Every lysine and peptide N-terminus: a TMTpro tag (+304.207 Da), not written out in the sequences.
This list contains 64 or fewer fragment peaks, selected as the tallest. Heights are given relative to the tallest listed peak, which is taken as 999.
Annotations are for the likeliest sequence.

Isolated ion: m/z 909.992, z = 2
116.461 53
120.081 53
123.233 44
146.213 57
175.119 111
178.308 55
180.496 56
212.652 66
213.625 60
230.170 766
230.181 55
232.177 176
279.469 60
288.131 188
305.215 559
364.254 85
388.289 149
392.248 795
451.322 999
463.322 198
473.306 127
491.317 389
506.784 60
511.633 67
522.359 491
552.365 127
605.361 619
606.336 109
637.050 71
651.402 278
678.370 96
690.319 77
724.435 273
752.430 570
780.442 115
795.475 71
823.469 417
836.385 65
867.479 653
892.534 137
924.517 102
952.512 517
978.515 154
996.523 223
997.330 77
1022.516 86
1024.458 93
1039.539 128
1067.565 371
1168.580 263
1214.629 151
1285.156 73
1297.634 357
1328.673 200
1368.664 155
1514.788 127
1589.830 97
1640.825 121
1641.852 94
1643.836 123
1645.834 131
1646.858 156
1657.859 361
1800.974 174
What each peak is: 451.32 -> y1 | 522.36 -> y2 | 651.40 -> y3 | 780.44 -> y4 | 867.48 -> y5 | 996.52 -> y6 | 1067.57 -> y7 | 1214.63 -> y8 | 1328.67 -> y9 | 392.25 -> b1 | 491.32 -> b2 | 605.36 -> b3 | 752.43 -> b4 | 823.47 -> b5 | 952.51 -> b6 | 1039.54 -> b7 | 1168.58 -> b8 | 1297.63 -> b9 | 1368.66 -> b10 | 978.52 -> y6-18 | 473.31 -> b2-18 | 1022.52 -> b7-17 | 364.25 -> a1 | 463.32 -> a2 | 724.44 -> a4 | 795.48 -> a5 | 924.52 -> a6 | 120.08 -> imm(F) | 305.22 -> tag ion
Assignment: SVNFAESEEAK
Match probability: 99%
Molecular formula: C67[13C]14H129N15[15N]4O27; Theoretical neutral mass: 1817.9656 Da; Intensity explained: 68%; Bonds covered: 10 of 10; Observed mass: 1817.969 Da; Order not shown by the fragments: none

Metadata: organism=Mus musculus. The sample: strain: C57BL/6J; genotype: wild type; mixed in run: ages 6, 15, 24 and 30 months. The peptides result from digestion with trypsin. Spectra were acquired on Orbitrap Fusion Lumos.